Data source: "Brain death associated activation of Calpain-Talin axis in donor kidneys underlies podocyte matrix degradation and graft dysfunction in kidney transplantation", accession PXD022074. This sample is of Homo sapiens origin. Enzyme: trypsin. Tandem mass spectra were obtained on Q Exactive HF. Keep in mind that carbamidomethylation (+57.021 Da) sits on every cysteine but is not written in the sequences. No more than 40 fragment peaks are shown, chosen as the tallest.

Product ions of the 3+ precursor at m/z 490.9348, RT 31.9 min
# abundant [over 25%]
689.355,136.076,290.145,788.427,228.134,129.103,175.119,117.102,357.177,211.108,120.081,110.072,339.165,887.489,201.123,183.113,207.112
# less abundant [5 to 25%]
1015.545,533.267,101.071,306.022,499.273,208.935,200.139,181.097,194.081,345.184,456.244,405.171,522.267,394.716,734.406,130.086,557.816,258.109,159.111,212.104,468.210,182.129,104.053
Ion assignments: y1 +R 175.119, y2 +D 290.145, y3 +D 405.171, y4 +K 533.267, y6 +GV 689.355, y6 2+ 345.184, y7 +V 788.427, y7 2+ 394.716, y8 +V 887.489, y9 +Q 1015.545, y10 2+ +V 557.816, b2 +VQ 228.134, b3 +E 357.177, b4 +V 456.244, y3-H2O 2+ 194.081, y9-H2O 2+ 499.273, b2-NH3 211.108, b3-H2O 339.165, a2 200.139, internal-QE 258.109, imm Q 101.071
Peptide call: VQEVQVVGVKDDR
Probability correct: 99%
Monoisotopic mass: 1469.7838 Da
Precursor mass error: -0.8 ppm
Explained intensity: 59%
Source protein: Medium-chain acyl-CoA ligase ACSF2, mitochondrial (ACSF2, Q96CM8)
Protein positions: 535-547
Protein's organism: Homo sapiens
Precursor neutral mass: 1469.783 Da